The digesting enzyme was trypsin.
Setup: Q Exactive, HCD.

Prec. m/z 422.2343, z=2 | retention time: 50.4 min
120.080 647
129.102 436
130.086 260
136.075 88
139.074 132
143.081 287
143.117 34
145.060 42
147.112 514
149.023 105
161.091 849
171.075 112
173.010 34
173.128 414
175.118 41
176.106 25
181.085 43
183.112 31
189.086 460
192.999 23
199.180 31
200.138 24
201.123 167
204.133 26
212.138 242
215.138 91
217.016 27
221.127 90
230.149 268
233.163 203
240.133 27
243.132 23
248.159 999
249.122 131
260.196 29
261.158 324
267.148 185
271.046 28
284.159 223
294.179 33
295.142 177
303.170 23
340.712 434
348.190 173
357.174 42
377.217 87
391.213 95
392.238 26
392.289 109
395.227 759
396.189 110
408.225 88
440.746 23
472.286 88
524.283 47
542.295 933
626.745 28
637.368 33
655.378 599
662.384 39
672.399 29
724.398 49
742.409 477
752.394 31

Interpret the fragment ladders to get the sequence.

Precursor neutral mass is 842.454 Da (m/z 422.2343, charge state 2+).

y ions, from the C-terminus, starting at water plus a proton (19.018):
y1 147.112: +128.094 = K
y2 248.159: +101.047 = T
y3 395.227: +147.068 = F
y4 542.295: +147.068 = F
y5 655.378: +113.083 = L/I
y6 742.409: +87.031 = S
From the last y ion to the intact peptide (MH+): 101.05 = T

We match the spectrum to TSIFFTK, calculated mass 842.454 Da. The ladders do not distinguish L from I.

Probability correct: 0.99
Peak annotations: y2 = 248.159, y4 = 542.295, a2 = 161.091, y3 = 395.227, imm F = 120.080, y5 = 655.378, y1 = 147.112, y6 = 742.409, b2 = 189.086, y1-18 = 129.102, int SI-28 = 173.128, int IF = 261.158, y2-18 = 230.149, y1-17 = 130.086, b3-18 = 284.159, int IF-28 = 233.163, int FF-28 = 267.148, int FF = 295.142, int SIF = 348.190, int SI = 201.123, int FT = 249.122, b2-18 = 171.075, int FFT = 396.189, int FT-28 = 221.127, int IFF = 408.225, y3-18 = 377.217, y6-18 = 724.398, y4-18 = 524.283, y5-18 = 637.368, int SI-18 = 183.112